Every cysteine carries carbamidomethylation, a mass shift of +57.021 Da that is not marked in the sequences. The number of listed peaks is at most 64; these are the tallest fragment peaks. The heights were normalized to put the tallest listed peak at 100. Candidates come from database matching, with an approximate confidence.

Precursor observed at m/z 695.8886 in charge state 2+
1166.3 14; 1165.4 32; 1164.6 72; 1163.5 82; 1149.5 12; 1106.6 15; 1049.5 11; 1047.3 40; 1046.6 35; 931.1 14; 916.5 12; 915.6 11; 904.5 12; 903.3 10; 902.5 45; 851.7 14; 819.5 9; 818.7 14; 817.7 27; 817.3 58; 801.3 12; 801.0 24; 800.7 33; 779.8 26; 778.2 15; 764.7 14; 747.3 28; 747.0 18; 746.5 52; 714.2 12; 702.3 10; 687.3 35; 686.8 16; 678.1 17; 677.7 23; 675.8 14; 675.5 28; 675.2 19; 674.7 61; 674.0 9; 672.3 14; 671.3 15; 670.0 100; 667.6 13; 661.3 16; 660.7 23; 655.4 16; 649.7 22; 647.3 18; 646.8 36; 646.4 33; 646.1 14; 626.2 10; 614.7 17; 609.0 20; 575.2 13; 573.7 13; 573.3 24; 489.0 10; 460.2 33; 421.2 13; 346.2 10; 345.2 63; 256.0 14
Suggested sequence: VKGGFTVELN[Deamidated]GIR (99%)
PTMs: deamidation on N10 | Molecular formula: C62H103N17O19 | Monoisotopic mass: 1389.7616 Da | Precursor mass error: +0.7 ppm | Intensity explained: 32% | Bond coverage: 10 of 12 | From protein: Small ribosomal subunit protein bS1 (rpsA, P0AG69) | Location: 116-128 | Species: Escherichia coli | Measured neutral mass: 1389.763 Da
Fragment ions: 345.2 [y3 +GIR], 460.2 [y4 +N[Deamidated]], 573.3 [y5 +L], 702.3 [y6 +E], 801.3 [y7 +V], 902.5 [y8 +T], 1049.5 [y9 +F], 1106.6 [y10 +G], 1163.5 [y11 +G], 646.8 [y12(2+) +K], 1046.6 [b10], 671.3 [b7-H2O], 687.3 [parent-H2O(2+)], 903.3 [y8 isotope], 1164.6 [y11 isotope]

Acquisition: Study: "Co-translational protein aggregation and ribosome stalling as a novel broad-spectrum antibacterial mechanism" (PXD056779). Sample organism: Escherichia coli. Recorded for this sample: material: cells. Cleaved with trypsin. Measurements were performed with LTQ Orbitrap Elite as the instrument. Fragment masses are of low resolution, good to about 0.5 m/z.